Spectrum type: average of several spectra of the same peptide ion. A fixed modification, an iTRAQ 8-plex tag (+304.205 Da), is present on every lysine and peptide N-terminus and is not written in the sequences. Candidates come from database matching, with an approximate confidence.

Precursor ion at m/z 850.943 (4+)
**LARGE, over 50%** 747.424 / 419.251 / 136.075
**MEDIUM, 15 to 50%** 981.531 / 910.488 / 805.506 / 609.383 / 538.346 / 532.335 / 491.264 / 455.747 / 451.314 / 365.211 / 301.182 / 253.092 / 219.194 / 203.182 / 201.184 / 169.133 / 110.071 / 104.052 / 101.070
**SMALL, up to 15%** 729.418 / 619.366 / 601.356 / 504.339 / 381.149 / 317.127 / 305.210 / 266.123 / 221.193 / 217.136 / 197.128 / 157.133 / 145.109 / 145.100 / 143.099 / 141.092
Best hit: NISQYAIMAIGMQVEDHQFDPVASK 90%
Modified residues: only the fixed ones
Monoisotopic mass: 3399.7417 Da
Explained intensity: 72%
From protein: Glutathione S-transferase F2 (GSTF2, P46422)
Protein's organism: Arabidopsis thaliana
Ions assigned:
  451.314 y1
  538.346 y2
  609.383 y3
  805.506 y5
  419.251 b1
  532.335 b2
  619.366 b3
  747.424 b4
  910.488 b5
  981.531 b6
  601.356 b3-H2O
  729.418 b4-H2O
  504.339 a2
  169.133 int(PV-CO)
  197.128 int(PV)
  253.092 int(DH)
  266.123 int(HQ)
  317.127 int(GMQ)
  381.149 int(DHQ)
  101.070 Imm-Q
  104.052 Imm-M
  110.071 Imm-H
  136.075 Imm-Y
  305.210 tag ion

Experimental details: The biological material was derived from Arabidopsis thaliana. Fragment ions were generated by HCD.